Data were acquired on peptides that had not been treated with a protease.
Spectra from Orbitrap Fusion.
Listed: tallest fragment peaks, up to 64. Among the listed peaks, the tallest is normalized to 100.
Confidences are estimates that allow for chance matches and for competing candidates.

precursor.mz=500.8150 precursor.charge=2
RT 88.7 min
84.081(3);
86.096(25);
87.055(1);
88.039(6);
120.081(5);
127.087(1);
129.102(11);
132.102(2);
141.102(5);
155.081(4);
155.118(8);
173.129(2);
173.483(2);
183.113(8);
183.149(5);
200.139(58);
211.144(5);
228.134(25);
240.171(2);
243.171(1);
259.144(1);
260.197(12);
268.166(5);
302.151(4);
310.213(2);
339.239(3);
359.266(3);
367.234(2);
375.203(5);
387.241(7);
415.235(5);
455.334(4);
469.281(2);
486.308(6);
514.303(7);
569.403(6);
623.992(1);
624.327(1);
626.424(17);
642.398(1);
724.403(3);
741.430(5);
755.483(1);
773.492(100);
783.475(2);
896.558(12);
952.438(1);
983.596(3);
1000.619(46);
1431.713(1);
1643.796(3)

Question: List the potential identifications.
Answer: NIFGPLVKL
Estimated confidence: 99%

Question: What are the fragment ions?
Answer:
* 84.081 = Imm-K-NH3
* 86.096 = Imm-L/I
* 87.055 = a1+
* 120.081 = Imm-F
* 127.087 = int(GP-CO)
* 132.102 = y1+
* 155.081 = int(GP)
* 183.149 = int(PL-CO)
* 200.139 = a2+
* 211.144 = int(PL)
* 228.134 = b2+
* 243.171 = y2-NH3+
* 260.197 = y2+
* 268.166 = int(GPL)
* 302.151 = int(FGP)
* 310.213 = int(PLV)
* 359.266 = y3+
* 367.234 = int(GPLV)
* 375.203 = b3+
* 415.235 = int(IFGP)
* 569.403 = y5+
* 626.424 = y6+
* 724.403 = b7-NH3+
* 741.430 = b7+
* 773.492 = y7+
* 1000.619 = precursor+

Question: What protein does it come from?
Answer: Regulator of nonsense transcripts 1 (UPF1, Q92900), residues 304 to 312.

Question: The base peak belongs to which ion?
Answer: The annotation at m/z 773.492 is y7+, which stands for the last 7 residues (FGPLVKL), charge 1+.